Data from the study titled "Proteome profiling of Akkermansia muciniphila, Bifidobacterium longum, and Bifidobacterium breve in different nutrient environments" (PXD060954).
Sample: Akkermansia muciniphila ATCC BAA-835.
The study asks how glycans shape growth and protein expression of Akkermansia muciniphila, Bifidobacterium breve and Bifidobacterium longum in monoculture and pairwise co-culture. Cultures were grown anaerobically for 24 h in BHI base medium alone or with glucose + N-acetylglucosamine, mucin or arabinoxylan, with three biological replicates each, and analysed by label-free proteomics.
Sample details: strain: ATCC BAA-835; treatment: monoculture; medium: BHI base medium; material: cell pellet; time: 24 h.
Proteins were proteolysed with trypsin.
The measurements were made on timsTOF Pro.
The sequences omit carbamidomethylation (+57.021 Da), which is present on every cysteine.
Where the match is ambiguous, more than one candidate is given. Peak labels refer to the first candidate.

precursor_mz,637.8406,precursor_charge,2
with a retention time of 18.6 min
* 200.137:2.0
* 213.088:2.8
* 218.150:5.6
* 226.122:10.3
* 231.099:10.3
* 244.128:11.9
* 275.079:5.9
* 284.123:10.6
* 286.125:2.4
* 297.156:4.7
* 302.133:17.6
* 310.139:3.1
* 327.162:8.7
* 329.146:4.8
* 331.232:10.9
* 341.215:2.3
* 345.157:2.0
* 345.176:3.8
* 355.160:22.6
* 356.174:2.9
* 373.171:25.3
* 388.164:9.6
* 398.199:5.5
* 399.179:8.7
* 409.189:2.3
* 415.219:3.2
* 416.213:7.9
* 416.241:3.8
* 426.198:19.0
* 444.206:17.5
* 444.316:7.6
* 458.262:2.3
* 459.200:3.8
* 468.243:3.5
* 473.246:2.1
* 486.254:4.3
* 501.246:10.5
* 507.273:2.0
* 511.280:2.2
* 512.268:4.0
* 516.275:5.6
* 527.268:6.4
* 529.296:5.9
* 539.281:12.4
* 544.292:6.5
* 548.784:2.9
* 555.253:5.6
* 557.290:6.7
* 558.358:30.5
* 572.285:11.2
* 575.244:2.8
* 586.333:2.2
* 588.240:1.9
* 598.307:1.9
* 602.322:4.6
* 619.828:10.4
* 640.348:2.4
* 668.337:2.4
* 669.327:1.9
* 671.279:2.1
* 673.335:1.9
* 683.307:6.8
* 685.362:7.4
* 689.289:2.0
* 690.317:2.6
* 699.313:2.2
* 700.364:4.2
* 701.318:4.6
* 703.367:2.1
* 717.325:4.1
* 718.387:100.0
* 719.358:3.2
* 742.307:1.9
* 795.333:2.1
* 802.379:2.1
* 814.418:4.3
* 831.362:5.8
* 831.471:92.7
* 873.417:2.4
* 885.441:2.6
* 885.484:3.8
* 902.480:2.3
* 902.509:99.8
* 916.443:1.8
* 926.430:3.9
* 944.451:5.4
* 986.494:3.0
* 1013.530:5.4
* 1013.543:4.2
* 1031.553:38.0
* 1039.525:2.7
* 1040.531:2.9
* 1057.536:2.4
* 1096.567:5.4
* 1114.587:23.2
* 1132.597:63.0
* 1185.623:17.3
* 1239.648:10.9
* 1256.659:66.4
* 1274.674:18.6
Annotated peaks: 218.150 y2; 331.232 y3; 444.316 y4; 558.358 y5; 718.387 y6; 831.471 y7; 416.241 y7^2+; 902.509 y8; 1031.553 y9; 516.275 y9^2+; 1132.597 y10; 602.322 y11^2+; 244.128 b3; 373.171 b4; 444.206 b5; 557.290 b6; 717.325 b7; 831.362 b8; 944.451 b9; 1057.536 b10; 200.137 y2-18; 885.484 y8-17; 1013.543 y9-18; 507.273 y9-18^2+; 1114.587 y10-18; 1185.623 y11-18; 226.122 b3-18; 355.160 b4-18; 426.198 b5-18; 539.281 b6-18; 699.313 b7-18; 926.430 b9-18; 1039.525 b10-18; 345.176 a4; 416.213 a5; 529.296 a6; 1274.674 parent; 275.079 internal CN; 284.123 internal ATE-18; 302.133 internal ATE; 341.215 internal NLL; 345.157 internal ALC; 388.164 internal LCN; 415.219 internal TEAL; 459.200 internal ALCN; 501.246 internal LCNL; 1040.531 b10-18 isotope
Plausible peptides:
1. AATEALCNLLAK (almost certain, 99%)
Precursor error: -2.6 ppm
Share of listed intensity explained: 73%
Cleavages seen: 10 of 11
Protein match: YlbF family regulator (Amuc_1588, B2ULM1)
Protein positions: 12-23
Residues whose order the peaks leave open: A11-K12